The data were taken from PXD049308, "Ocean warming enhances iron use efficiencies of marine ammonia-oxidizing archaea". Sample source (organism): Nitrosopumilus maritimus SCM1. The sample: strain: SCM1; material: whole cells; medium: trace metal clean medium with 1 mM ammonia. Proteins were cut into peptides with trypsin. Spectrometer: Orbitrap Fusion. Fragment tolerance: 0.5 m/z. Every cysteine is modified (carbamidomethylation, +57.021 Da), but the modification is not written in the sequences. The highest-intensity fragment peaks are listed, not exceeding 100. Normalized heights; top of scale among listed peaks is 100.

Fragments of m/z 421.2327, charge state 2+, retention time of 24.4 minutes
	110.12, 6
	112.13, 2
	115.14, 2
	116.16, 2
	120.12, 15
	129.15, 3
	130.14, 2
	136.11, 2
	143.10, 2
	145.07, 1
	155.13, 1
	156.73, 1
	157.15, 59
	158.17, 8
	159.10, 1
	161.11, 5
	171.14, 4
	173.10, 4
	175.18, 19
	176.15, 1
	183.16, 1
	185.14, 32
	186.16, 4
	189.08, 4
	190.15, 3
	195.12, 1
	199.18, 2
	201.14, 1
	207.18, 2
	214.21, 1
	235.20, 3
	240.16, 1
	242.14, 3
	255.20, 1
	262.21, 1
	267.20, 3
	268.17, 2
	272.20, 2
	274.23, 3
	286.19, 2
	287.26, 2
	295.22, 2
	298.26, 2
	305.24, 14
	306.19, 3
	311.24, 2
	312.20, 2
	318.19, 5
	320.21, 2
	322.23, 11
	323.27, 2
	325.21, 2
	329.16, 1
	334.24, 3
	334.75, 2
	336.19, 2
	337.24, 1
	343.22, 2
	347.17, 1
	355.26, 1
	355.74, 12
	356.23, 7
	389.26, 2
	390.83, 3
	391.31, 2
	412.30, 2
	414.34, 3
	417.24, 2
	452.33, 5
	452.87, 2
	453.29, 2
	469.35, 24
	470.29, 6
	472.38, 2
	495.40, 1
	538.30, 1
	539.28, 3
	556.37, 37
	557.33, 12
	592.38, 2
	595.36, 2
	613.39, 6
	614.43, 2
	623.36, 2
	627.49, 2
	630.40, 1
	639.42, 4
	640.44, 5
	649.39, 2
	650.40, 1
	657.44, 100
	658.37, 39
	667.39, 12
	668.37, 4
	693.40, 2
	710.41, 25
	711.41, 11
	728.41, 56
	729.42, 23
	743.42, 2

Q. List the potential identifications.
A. LATSFFR (very strong)

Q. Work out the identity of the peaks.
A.
120.12 F immonium
157.15 a2
175.18 y1
185.14 b2
286.19 b3
305.24 y2-NH3
322.23 y2
355.74 y6-H2O 2+
452.33 y3-NH3
469.35 y3
470.29 y3 M+1
539.28 y4-NH3
556.37 y4
557.33 y4 M+1
640.44 y5-NH3
649.39 b6-H2O
650.40 b6-H2O M+1
657.44 y5
658.37 y5 M+1
667.39 b6
668.37 b6 M+1
710.41 y6-H2O
728.41 y6
729.42 y6 M+1